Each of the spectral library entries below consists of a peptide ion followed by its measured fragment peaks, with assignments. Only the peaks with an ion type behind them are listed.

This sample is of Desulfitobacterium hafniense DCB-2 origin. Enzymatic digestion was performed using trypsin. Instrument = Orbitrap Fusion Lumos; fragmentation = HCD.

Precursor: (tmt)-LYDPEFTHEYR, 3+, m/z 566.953
```text
102.055,99 [imm. E]
110.072,511 [imm. H]
120.081,673 [imm. F]
136.076,178 [imm. Y]
158.093,105 [y(1)-NH3+]
175.120,365 [y(1)+]
199.108,132 [internal PE-CO]
221.104,96 [internal TH-H2O]
227.104,103 [internal PE]
230.171,634 [tag ion]
239.115,88 [internal TH]
249.099,79 [internal HE-H2O]
267.110,215 [internal HE]
302.647,208 [y(4)++]
315.261,141 [a(1)+]
338.184,244 [y(2)+]
343.256,267 [b(1)+]
368.158,101 [internal THE]
467.227,132 [y(3)+]
506.321,178 [b(2)+]
604.286,188 [y(4)+]
621.348,999 [b(3)+]
705.335,158 [y(5)+]
819.452,66 [a(5)+]
847.446,181 [b(5)+]
852.404,158 [y(6)+]
981.446,64 [y(7)+]
982.449,64 [y(7)+ 13C]
```
Certainty: very strong, 99%

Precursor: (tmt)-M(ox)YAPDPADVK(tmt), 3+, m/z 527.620
```text
136.077,158 [imm. Y]
141.103,271 [internal AP-CO]
169.098,185 [internal AP]
185.094,73 [internal PD-CO]
213.089,519 [internal PD]
230.172,406 [tag ion]
284.126,482 [internal APD]
310.142,29 [internal PDP]
359.253,23 [y(1)-NH3+]
370.733,16 [y(5)-H2O++]
376.279,999 [y(1)+]
377.209,439 [b(1)+]
379.738,143 [y(5)++]
381.180,14 [internal APDP]
383.196,21 [internal PADV]
399.155,22 [internal DPAD]
475.349,822 [y(2)+]
476.275,250 [b(2)-CH4SO+]
496.208,23 [internal PDPAD]
512.279,96 [a(2)+]
540.274,556 [b(2)+]
547.313,364 [b(3)-CH4SO+]
572.366,27 [y(3)-H2O+]
583.317,82 [a(3)+]
590.377,817 [y(3)+]
611.312,478 [b(3)+]
643.404,21 [y(4)-H2O+]
661.414,340 [y(4)+]
740.458,15 [y(5)-H2O+]
758.468,165 [y(5)+]
759.394,559 [b(5)-CH4SO+]
823.393,417 [b(5)+]
873.496,14 [y(6)+]
1042.514,19 [b(8)-CH4SO+]
```
Certainty: very strong, 99%